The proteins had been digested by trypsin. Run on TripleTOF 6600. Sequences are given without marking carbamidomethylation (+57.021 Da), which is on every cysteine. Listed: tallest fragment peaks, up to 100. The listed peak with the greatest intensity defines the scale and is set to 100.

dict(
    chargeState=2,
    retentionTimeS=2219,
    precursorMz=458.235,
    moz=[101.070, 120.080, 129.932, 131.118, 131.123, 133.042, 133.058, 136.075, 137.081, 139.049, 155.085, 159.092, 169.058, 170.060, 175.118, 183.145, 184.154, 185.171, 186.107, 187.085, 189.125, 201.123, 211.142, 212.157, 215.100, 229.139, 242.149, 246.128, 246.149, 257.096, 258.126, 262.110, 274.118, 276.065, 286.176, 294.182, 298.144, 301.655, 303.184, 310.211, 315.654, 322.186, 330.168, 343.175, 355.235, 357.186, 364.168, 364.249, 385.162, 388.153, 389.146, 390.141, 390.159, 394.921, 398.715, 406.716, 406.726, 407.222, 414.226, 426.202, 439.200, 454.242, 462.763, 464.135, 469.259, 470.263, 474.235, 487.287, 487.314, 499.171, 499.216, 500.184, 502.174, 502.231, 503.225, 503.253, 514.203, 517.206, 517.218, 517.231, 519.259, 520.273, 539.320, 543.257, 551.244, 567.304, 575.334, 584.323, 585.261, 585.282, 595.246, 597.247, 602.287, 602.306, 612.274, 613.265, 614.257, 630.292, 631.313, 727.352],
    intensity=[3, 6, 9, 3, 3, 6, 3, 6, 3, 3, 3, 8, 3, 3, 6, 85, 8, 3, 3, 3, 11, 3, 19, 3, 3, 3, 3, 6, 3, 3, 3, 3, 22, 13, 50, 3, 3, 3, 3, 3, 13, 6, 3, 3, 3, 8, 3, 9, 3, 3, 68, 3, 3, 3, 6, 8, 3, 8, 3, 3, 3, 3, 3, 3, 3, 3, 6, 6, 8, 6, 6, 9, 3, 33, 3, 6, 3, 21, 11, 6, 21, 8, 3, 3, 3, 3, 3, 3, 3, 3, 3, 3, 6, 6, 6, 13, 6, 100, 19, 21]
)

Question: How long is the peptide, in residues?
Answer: 8 residues in total.

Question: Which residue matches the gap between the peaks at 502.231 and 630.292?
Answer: With a residue mass of 128.059, glutamine (Q) matches the gap of 128.061.

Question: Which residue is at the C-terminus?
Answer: That is glycine (G).

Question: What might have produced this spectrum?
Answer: LCDLQPIG
Assignment confidence: 98%

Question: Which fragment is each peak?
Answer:
* 630.292 = b5
* 389.146 = b3
* 286.176 = y3
* 502.231 = b4
* 274.118 = b2
* 727.352 = b6
* 517.206 = int CDLQ
* 613.265 = b5-17
* 189.125 = y2
* 133.042 = C(cam) immonium
* 246.128 = a2
* 474.235 = a4
* 612.274 = b5-18
* 101.070 = Q immonium
* 414.226 = y4

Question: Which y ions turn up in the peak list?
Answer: y2, y3 and y4.

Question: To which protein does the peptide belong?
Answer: GDSL esterase/lipase (VIT_15s0046g01450, F6I698), residues 384 to 391; it is shared, with other genes numbering 1.

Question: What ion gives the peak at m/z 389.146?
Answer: m/z 389.146 is labelled b3, which refers to the first 3 residues (LCD), charge 1+.

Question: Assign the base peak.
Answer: The peak at m/z 630.292 is the ion b5, which here means the first 5 residues (LCDLQ), charge 1+.